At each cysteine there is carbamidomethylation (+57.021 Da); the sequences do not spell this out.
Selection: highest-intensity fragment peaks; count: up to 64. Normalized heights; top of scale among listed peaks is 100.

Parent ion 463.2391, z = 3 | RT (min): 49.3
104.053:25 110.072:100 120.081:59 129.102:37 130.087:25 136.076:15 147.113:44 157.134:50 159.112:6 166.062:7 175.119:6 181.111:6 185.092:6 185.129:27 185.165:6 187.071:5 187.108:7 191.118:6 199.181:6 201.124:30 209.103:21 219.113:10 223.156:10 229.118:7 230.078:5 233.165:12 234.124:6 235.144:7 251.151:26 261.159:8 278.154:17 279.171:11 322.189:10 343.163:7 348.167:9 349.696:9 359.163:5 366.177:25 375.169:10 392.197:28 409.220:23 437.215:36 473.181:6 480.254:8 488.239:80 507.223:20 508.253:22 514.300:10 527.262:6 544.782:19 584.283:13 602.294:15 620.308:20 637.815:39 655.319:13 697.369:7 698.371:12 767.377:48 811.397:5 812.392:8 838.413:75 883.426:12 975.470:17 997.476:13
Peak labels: 147.113 y1 +K, 278.154 y2 +M, 392.197 y3 +N, 507.223 y4 +D, 620.308 y5 +L, 767.377 y6 +F, 838.413 y7 +A, 975.470 y8 +H, 488.239 y8 2+, 544.782 y9 2+ +L, 602.294 y10 2+ +D, 637.815 y11 2+ +A, 185.129 b2 +LA, 129.102 y1-H2O, 130.087 y1-NH3, 375.169 y3-NH3, 157.134 a2, 181.111 HA-CO internal, 187.071 AD internal, 191.118 AF-CO internal, 201.124 DL-CO internal, 209.103 HA internal, 219.113 AF internal, 223.156 LH-CO internal, 229.118 DL internal, 230.078 DN internal, 233.165 FL-CO internal, 251.151 LH internal, 261.159 FL internal, 322.189 LHA internal, 343.163 LDN internal, 366.177 DLH internal, 437.215 ADLH internal, 104.053 imm M, 110.072 imm H, 120.081 imm F
Leading candidate: LADLHAFLDNMK
Confidence: 99%
Modifications: none | Chemical formula: C62H98N16O18S | Calculated monoisotopic mass: 1386.6966 Da | Error: -0.8 ppm | Explained intensity: 79% | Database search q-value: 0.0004 | Protein match: Tyrosine--tRNA ligase, cytoplasmic (TYS1, P36421) | Residues the ladder does not order: none

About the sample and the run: The analysed material came from Saccharomyces cerevisiae. The study asks how glucose availability, via the Ras-cAMP-PKA pathway, regulates histone H3K4 trimethylation through phosphorylation of the demethylase Jhd2 by the PKA subunit Tpk2. Affinity purification-mass spectrometry of tagged Jhd2 and Tpk2 from yeast was used to find interacting proteins and to map Jhd2 phosphorylation sites (S321, S340). Yeast grown in YPD to OD600 1.0; bead-beater lysis; anti-FLAG or IgG bead pull-down of tagged bait; on-bead reduction, alkylation, trypsin digestion; C18 desalting; nanoLC (PepMap C18, 70 min gradient) on Q Exactive HF, DDA; Proteome Discoverer search with phosphosites. Conditions of this sample: material: affinity-purified protein complexes from cell lysate; medium: YPD rich medium; time: grown to OD600 1.0; extract: anti-FLAG or IgG bead affinity purification, on-bead trypsin digest. The peptides result from digestion with trypsin. Mass spectrometer Q Exactive HF, fragmentation HCD.